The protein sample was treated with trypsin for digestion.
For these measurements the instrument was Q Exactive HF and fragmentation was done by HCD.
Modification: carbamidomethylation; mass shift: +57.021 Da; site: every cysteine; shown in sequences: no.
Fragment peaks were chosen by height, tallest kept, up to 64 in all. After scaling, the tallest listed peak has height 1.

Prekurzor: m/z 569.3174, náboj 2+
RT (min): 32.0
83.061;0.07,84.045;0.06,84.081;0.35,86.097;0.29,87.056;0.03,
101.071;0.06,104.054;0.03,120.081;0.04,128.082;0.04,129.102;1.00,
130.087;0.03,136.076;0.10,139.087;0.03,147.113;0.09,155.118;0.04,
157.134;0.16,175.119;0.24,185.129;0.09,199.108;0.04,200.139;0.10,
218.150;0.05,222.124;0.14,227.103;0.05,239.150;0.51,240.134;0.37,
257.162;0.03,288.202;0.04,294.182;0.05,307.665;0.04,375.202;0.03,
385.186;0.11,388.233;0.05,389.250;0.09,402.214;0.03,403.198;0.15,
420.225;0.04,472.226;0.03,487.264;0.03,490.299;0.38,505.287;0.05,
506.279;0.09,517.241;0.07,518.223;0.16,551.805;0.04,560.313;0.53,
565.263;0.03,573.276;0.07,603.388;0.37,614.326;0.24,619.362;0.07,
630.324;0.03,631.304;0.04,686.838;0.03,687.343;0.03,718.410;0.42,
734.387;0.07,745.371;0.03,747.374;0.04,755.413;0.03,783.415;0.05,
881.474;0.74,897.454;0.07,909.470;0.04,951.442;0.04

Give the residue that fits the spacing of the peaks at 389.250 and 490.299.
The separation is 101.049, consistent with threonine (T) at residue mass 101.048.

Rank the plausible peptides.
1. QKYDITTLR (prob. 99%)

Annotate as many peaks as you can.
175.119 -> y1+ | 288.202 -> y2+ | 389.250 -> y3+ | 490.299 -> y4+ | 603.388 -> y5+ | 718.410 -> y6+ | 881.474 -> y7+ | 505.287 -> y8++ | 257.162 -> b2+ | 420.225 -> b3+ | 239.150 -> b2-H2O+ | 240.134 -> b2-NH3+ | 402.214 -> b3-H2O+ | 403.198 -> b3-NH3+ | 517.241 -> b4-H2O+ | 518.223 -> b4-NH3+ | 630.324 -> b5-H2O+ | 631.304 -> b5-NH3+ | 101.071 -> a1+ | 560.313 -> prec-H2O++ | 84.045 -> Q-NH3 immonium | 84.081 -> K-NH3 immonium | 86.097 -> L/I immonium | 136.076 -> Y immonium

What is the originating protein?
Troponin T, fast skeletal muscle (Tnnt3, Q9QZ47), residues 238 to 246.